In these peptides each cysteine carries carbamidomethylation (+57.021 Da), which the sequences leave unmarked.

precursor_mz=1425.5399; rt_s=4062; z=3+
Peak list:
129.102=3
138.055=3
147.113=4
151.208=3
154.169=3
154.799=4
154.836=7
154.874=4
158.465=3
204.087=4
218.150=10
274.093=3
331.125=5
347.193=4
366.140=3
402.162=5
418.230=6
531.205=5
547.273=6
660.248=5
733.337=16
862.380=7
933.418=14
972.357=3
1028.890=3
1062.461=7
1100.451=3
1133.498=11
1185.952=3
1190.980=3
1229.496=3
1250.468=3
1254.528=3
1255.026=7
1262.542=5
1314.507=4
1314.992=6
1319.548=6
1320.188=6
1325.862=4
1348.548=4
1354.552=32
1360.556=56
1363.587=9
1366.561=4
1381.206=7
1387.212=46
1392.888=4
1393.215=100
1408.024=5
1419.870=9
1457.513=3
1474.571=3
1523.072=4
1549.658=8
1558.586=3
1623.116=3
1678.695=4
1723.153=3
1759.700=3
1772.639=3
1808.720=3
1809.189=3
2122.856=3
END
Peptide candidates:
  SDQAEEGGS(+79.97)EKEGS(+79.97)SEKEEGEQEEGETEAEAEGEEAEAK [50%]
  SDQAEEGGS(+79.97)EKEGSS(+79.97)EKEEGEQEEGETEAEAEGEEAEAK [45%]
The fragments leave the site open.
Protein: Neurofilament medium polypeptide (NEFM, P07197)
Measured neutral mass: 4273.598 Da
Fragment ions for the leading candidate: 129.102 y1-H2O; 147.113 y1; 218.150 y2; 331.125 b3; 347.193 y3; 402.162 b4; 418.230 y4; 531.205 b5; 547.273 y5; 660.248 b6; 733.337 y7; 862.380 y8; 933.418 y9; 972.357 b10-H3PO4; 1062.461 y10; 1100.451 b11-H3PO4; 1133.498 y11; 1229.496 b12-H3PO4; 1254.528 y23++; 1255.026 y23++ isotope; 1262.542 y12; 1363.587 y13; 1392.888 p-H3PO4+++; 1419.870 p-NH3+++; 1474.571 y27++; 1549.658 y15; 1678.695 y16

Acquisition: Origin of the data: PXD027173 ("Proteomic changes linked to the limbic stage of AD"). Species of origin: Homo sapiens. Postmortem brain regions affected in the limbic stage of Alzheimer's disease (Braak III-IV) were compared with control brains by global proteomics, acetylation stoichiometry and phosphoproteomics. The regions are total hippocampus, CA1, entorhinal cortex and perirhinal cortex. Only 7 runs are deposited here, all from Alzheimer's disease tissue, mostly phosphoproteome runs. Conditions of this sample: material: brain tissue, hippocampal formation; clinical group: Alzheimer's disease (Braak stage III-IV); extract: Fe(III)-IMAC phosphopeptide enrichment. Cleaved with trypsin. Data were collected with HCD fragmentation on Q Exactive HF.